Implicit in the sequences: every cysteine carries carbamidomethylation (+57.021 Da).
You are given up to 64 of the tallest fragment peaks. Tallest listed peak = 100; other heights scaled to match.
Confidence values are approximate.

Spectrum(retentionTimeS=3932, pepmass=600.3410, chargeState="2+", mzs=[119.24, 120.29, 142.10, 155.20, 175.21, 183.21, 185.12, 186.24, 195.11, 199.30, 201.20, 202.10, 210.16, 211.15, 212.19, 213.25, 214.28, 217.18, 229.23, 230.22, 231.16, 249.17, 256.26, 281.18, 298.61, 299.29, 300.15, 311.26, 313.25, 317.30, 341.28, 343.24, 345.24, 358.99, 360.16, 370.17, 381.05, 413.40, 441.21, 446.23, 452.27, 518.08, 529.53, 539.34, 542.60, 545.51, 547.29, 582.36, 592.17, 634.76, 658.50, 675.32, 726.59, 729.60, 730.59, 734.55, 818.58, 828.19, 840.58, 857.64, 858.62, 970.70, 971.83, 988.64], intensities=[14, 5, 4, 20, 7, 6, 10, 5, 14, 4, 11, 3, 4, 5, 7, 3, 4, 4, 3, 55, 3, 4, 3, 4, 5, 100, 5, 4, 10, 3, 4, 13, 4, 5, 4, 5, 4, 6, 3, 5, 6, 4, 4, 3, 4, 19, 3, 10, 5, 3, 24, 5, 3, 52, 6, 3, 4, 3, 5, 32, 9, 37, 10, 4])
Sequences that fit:
#1 TQLQAIVEAAR 0.99
Modifications: none
Theoretical neutral mass: 1198.6670 Da
Share of listed intensity explained: 61%
Bonds covered: 8 of 10
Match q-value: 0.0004
Measured neutral mass: 1198.667 Da
Matched peaks: 175.21 y1, 212.19 b2-H2O, 229.23 y2-NH3, 230.22 b2, 299.29 y3-H2O, 317.30 y3, 343.24 b3, 446.23 y4, 545.51 y5, 658.50 y6, 726.59 a7, 729.60 y7, 730.59 y7+i, 840.58 y8-NH3, 857.64 y8, 858.62 y8+i, 970.70 y9, 971.83 y9+i

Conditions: Digestion of the proteins employed trypsin. Spectra were acquired by HCD fragmentation. MS2 resolution: low (0.5 m/z tolerance).